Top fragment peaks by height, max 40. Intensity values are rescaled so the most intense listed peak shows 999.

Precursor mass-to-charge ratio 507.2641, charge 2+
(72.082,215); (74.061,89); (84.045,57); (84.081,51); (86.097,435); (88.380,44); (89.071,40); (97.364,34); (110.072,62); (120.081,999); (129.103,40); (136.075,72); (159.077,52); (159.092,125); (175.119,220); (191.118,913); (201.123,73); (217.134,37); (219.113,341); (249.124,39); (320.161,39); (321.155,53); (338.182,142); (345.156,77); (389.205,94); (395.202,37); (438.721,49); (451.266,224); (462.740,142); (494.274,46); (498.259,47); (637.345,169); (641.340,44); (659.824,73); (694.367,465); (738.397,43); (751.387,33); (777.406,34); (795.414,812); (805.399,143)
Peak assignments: 74.061 = immonium T | 86.097 = immonium L/I | 120.081 = immonium F | 136.075 = immonium Y | 159.077 = internal TG | 159.092 = immonium W | 175.119 = y(1) | 191.118 = a(2) | 219.113 = b(2) | 249.124 = internal FT | 320.161 = b(3) | 321.155 = y(2)-NH3 | 338.182 = y(2) | 345.156 = internal TGW | 389.205 = y(6)-H2O++ | 451.266 = y(3) | 462.740 = y(7)-H2O++ | 498.259 = p-H2O++ | 637.345 = y(4) | 694.367 = y(5) | 777.406 = y(6)-H2O | 795.414 = y(6)
Best candidate: AFTGWLYR
How sure: almost certain, 99%
Theoretical neutral mass: 1012.5131 Da; Precursor error: +0.6 ppm; Explained intensity: 83%; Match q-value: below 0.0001; Source protein: Metal-dependent carboxypeptidase (Pden_3700, A1B8C3); Protein's organism: Paracoccus denitrificans; Order not shown by the fragments: A1-F2

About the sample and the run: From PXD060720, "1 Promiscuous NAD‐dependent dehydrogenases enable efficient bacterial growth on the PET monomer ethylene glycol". This sample is of Paracoccus denitrificans SD1 origin. Recorded for this sample: material: cells. The peptides result from digestion with trypsin. Fragment spectra were generated by HCD and measured on Orbitrap Exploris 480.